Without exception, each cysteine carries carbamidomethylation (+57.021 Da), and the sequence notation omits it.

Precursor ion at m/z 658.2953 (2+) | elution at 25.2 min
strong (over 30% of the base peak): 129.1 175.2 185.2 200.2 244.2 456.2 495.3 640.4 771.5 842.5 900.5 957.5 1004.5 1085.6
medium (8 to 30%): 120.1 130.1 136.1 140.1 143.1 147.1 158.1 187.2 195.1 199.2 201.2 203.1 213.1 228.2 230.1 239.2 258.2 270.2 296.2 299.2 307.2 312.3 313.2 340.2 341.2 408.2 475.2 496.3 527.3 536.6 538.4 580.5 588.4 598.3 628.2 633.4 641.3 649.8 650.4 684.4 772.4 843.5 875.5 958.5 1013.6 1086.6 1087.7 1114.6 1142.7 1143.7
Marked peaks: [(147.1, "y1"), (307.2, "y2"), (408.2, "y3"), (495.3, "y4"), (771.5, "y6"), (842.5, "y7"), (957.5, "y8"), (1085.6, "y10"), (129.1, "y1-H2O"), (213.1, "b2-H2O"), (270.2, "b3-H2O"), (341.2, "b4-H2O"), (456.2, "b5-H2O"), (527.3, "b6-H2O"), (203.1, "a2"), (640.4, "b7-H2O or y5-H2O"), (136.1, "Imm-Y"), (496.3, "y4 iso1"), (772.4, "y6 iso1"), (843.5, "y7 iso1"), (958.5, "y8 iso1"), (1086.6, "y10 iso1")]
What it could be:
#1 ETGADALYSTCK, 0.99
PTMs: only the fixed ones
Chemical formula: C54H86N14O22S
Calculated monoisotopic mass: 1314.5762 Da
Intensity explained: 43%
Bond coverage: 8 of 11
Measured neutral mass: 1314.576 Da

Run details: Sample organism: Exaiptasia diaphana. Recorded for this sample: material: host tissue fraction (symbionts removed). The proteins underwent trypsin digestion. How were the spectra acquired? On Orbitrap Fusion Lumos, using HCD. Fragment m/z values are accurate only to about 0.5.